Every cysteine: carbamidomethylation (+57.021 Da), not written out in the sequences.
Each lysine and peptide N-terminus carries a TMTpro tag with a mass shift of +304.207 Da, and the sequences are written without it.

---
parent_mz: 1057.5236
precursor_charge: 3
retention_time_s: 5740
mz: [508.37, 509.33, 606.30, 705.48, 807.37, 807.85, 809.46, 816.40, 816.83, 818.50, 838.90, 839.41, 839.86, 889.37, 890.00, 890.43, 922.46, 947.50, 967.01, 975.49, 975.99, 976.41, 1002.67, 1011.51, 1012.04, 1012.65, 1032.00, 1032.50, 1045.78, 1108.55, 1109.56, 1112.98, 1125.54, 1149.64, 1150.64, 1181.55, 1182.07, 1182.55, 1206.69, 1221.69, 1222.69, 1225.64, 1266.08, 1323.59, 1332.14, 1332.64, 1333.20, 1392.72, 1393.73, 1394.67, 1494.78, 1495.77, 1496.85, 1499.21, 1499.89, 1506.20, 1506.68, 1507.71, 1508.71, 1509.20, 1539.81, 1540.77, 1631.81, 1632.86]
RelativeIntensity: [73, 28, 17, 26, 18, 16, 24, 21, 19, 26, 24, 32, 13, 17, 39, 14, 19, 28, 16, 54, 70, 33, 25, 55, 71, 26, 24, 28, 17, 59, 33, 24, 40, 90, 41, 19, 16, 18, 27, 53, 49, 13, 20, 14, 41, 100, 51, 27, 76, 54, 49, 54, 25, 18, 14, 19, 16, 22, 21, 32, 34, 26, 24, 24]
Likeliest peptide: TAEVLESDGWFHTGDIGELSVDGYLR - confident
Mods: only the fixed ones
Explained intensity: 65%
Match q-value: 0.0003
Protein match: Long-chain-fatty-acid--CoA ligase (KY5_2677c, A0A291Q882)
Position in protein: 457-482
Precursor neutral mass: 3169.549 Da
Order not fixed by the main ion series: T1-V4, S7-D8, G14-D15, G17-E18, S20-D22, G23-L25
Assignments: y4 508.37 | y7 +SVD 809.46 | y8 +L 922.46 | y10 +GE 1108.55 | y11 +I 1221.69 | y13 +GD 1393.73 | y14 +T 1494.78 | y15 +H 1631.81 | y15^2 816.40 | y18^2 +GWF 1011.51 | y20^2 +SD 1112.98 | b4 705.48 | b5 +L 818.50 | b6 +E 947.50 | b8 +SD 1149.64 | b9 +G 1206.69 | b10 +W 1392.72 | b11 +F 1539.81 | b12^2 +H 839.41 | b15^2 +TGD 975.49 | b16^2 +I 1032.50 | b18^2 +GE 1125.54 | b19^2 +L 1181.55 | b22^2 +SVD 1332.64 | b25^2 +GYL 1499.21 | y18-H2O^2 1002.67 | b3 or y5-NH3 606.30 | y4+i 509.33 | y10+i 1109.56 | b8+i 1150.64 | y11+i 1222.69 | y13+i 1394.67 | y14+i 1495.77 | b11+i 1540.77 | y15+i 1632.86

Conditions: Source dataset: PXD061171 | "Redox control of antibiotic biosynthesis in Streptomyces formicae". Taxonomy: Streptomyces formicae. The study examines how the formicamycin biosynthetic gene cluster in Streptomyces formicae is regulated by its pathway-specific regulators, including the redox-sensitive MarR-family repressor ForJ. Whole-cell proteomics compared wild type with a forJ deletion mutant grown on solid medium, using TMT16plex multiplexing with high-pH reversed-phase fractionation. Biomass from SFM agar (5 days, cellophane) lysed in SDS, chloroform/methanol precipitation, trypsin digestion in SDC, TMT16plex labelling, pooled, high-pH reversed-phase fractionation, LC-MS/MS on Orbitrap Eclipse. Experimental condition: material: whole-cell biomass; medium: SFM agar; time: 5 days growth. Enzymatic digestion was performed using trypsin. Precursors were fragmented using CID; instrument: Orbitrap Eclipse. Low-resolution MS/MS; allow 0.5 m/z on fragment masses.